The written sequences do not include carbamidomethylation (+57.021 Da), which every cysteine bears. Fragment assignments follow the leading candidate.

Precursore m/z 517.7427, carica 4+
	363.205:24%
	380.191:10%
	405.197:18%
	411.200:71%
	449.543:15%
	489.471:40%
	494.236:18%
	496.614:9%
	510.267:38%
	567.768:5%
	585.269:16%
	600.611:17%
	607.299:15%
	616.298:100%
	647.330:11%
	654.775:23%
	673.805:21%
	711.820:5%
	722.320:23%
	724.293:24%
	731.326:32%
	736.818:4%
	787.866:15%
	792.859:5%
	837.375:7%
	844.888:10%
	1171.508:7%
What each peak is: 363.205 [y3 +STR] | 510.267 [y4 +F] | 647.330 [y5 +H] | 567.768 [y9++] | 616.298 [y10++ +P] | 411.200 [y10+++] | 673.805 [y11++ +D] | 449.543 [y11+++] | 731.326 [y12++ +D] | 787.866 [y13++ +I] | 844.888 [y14++ +N] | 489.471 [y16++++ +HE] | 380.191 [b3 +IHE] | 494.236 [b4 +N] | 837.375 [b7 +IDD] | 607.299 [y10-H2O++] | 722.320 [y12-H2O++] | 585.269 [int(PERSD)]
Possible sequences:
  IHENIDDPERSDHFSTR - confident, 99%
Modified residues: none | Calculated monoisotopic mass: 2066.9406 Da | Precursor error: +0.5 ppm | Matched intensity: 81% | Bonds covered: 10 of 16 | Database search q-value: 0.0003

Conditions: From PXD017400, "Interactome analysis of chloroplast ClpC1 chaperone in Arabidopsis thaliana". Origin (species): Arabidopsis thaliana. The sample: material: rosette leaf, StrepTactin affinity eluate. The protease here was trypsin. Source instrument: Q Exactive.